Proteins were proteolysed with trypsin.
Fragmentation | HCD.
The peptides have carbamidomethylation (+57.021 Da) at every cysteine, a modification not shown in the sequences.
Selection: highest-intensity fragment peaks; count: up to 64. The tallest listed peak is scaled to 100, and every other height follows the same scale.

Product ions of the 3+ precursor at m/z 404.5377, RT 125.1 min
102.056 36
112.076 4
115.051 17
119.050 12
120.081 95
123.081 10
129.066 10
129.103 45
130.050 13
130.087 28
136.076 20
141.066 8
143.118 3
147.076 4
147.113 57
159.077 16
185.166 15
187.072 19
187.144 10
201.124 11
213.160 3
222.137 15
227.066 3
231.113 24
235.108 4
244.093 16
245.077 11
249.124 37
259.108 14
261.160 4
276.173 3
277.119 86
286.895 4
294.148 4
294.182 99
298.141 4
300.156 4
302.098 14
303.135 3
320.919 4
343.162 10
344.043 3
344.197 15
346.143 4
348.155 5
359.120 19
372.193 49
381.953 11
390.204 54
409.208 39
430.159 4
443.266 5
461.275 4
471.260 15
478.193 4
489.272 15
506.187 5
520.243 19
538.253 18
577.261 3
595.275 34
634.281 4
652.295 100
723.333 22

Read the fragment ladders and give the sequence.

The precursor at m/z 404.5377, charge 3+, has a neutral mass of 1210.591 Da.

Here is the y series, read from the C-terminus and starting from water plus a proton (19.018):
y1 147.113: +128.095 = K
y2 294.182: +147.069 = F
y3 409.208: +115.026 = D
y4 538.253: +129.045 = E
y5 595.275: +57.022 = G
y6 652.295: +57.020 = G
y7 723.333: +71.038 = A
How far from the last y ion to MH+? 488.27 = a gap, left open

b ladder, read from the N-terminal end, beginning with a proton (1.007):
b2 277.119: +276.112 = a gap (could be E + F, in either order)
b3 390.204: +113.085 = L/I
b4 489.272: +99.068 = V

Putting the steps together: <276.112>LVAGGEDFK. This is not a full sequence. L is written for L/I.

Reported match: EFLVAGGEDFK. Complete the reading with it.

Gap 276.112 -> EF (276.111)
The peptide's calculated mass is 1210.587 Da.

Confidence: 99%
Annotated peaks: {"a_1": 102.056, "internal GG": 115.051, "Imm-F": 120.081, "internal AG": 129.066, "y_1-H2O": 129.103, "y_1-NH3": 130.087, "y_1": 147.113, "internal GE-CO": 159.077, "internal LV-CO": 185.166, "internal GE": 187.072, "internal LV": 213.160, "internal ED-H2O": 227.066, "internal GGE": 244.093, "internal ED": 245.077, "a_2": 249.124, "b_2-H2O": 259.108, "internal FL": 261.160, "y_2-H2O": 276.173, "b_2": 277.119, "y_2": 294.182, "y_5++": 298.141, "internal GED": 302.098, "internal GGED": 359.120, "b_3-H2O": 372.193, "b_3": 390.204, "y_3": 409.208, "a_4": 461.275, "b_4-H2O": 471.260, "b_4": 489.272, "y_4-H2O": 520.243, "y_4": 538.253, "y_5-H2O": 577.261, "y_5": 595.275, "y_6-H2O": 634.281, "y_6": 652.295, "y_7": 723.333}